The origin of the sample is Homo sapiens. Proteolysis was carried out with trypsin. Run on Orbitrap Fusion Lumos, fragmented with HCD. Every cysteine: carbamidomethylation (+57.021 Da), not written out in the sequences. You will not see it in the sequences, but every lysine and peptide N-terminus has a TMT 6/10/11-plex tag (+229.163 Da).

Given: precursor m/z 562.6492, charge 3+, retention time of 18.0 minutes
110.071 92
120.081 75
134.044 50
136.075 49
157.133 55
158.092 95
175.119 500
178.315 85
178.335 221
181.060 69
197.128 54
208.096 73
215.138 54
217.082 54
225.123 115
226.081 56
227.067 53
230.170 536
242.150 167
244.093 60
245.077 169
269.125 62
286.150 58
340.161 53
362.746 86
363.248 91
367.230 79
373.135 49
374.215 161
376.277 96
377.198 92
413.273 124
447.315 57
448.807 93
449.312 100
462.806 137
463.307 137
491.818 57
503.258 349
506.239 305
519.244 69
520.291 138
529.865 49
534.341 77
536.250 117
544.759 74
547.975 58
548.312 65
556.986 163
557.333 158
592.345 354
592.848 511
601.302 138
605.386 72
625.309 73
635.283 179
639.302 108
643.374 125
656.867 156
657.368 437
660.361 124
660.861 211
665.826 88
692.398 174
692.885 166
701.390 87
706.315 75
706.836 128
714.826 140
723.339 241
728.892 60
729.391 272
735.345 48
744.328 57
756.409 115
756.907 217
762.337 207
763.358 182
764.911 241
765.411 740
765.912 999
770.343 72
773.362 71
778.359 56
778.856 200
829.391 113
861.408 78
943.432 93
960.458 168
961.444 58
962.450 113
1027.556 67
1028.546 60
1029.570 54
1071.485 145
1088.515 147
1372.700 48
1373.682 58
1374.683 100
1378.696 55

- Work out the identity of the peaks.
  230.17 -> intact tag, 592.85 -> b7^2+ 13C, 175.12 -> y1, 592.35 -> b7^2+, 503.26 -> y4, 762.34 -> y7, 374.22 -> y3, 656.87 -> b8^2+, 462.81 -> b4^2+, 463.31 -> b4^2+ 13C, 413.27 -> b3^2+, 660.36 -> y10^2+, 756.41 -> b10^2+, 962.45 -> y9, 158.09 -> y1-NH3, 110.07 -> Imm-H, 362.75 -> b2^2+, 367.23 -> b1, 861.41 -> y8, 286.15 -> y2-NH3, 744.33 -> y7-H2O

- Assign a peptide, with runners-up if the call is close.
  HKTVGSDEAQR (99%)